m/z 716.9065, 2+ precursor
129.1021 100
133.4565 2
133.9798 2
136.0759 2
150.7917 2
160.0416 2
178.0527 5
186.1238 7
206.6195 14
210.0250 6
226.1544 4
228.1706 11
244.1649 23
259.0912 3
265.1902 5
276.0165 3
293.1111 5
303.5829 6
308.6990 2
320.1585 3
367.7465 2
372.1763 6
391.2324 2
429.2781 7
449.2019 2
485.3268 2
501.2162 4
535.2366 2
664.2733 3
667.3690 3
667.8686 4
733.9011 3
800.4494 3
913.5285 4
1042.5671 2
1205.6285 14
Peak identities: 244.1649 (y2 +PK), 429.2781 (y4 +GK), 800.4494 (y7 +EEI), 913.5285 (y8 +L), 1042.5671 (y9 +E), 1205.6285 (y10 +Y), 667.3690 (y11(2+) +K), 228.1706 (b2 +VK), 391.2324 (b3 +Y), 129.1021 (y1-H2O), 226.1544 (y2-H2O), 372.1763 (int ELE), 501.2162 (int ELEE), 535.2366 (int YELE), 136.0759 (immonium Y), 667.8686 (y11(2+) 13C)
Call: VKYELEEIGKPK [99%]
Calculated monoisotopic mass: 1431.7973 Da; Share of listed intensity explained: 71%; Cleavages seen: 7 of 11; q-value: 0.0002; Source protein: CobW/HypB/UreG nucleotide-binding domain-containing protein (PF0547, Q8U3C3); Organism: Pyrococcus furiosus; Measured neutral mass: 1431.798 Da; Order not fixed by the main ion series: E6-I8, G9-K10, P11-K12

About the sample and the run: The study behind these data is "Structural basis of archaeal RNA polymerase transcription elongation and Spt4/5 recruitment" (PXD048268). Species sampled: Pyrococcus furiosus. Structure-function study of archaeal RNA polymerase and Spt4/5 in Pyrococcus furiosus. Affinity purification-mass spectrometry compared His-tagged RNA polymerase (rpoD-tagged strain) pulldowns with a His-tag-only control strain to identify interacting proteins, four replicates each. His-tag pulldown on MagneHis beads from lysed cells, acetone precipitation, SDS-PAGE with 23 gel slices, in-gel trypsin digestion, C18 nanoLC, Q Exactive HF DDA Top30; Mascot-merged results per lane. Sample conditions: strain: HisOnly; material: His-tag affinity eluate from cell lysate; genotype: plasmid expressing 6xHis-tag only; treatment: pulldown bait: His-tag only (control); time: 12 hours growth; medium: half-strength SME with yeast extract, peptone, pyruvate; setting: 95 °C, anaerobic. Cleaved with trypsin. Recorded on Q Exactive HF.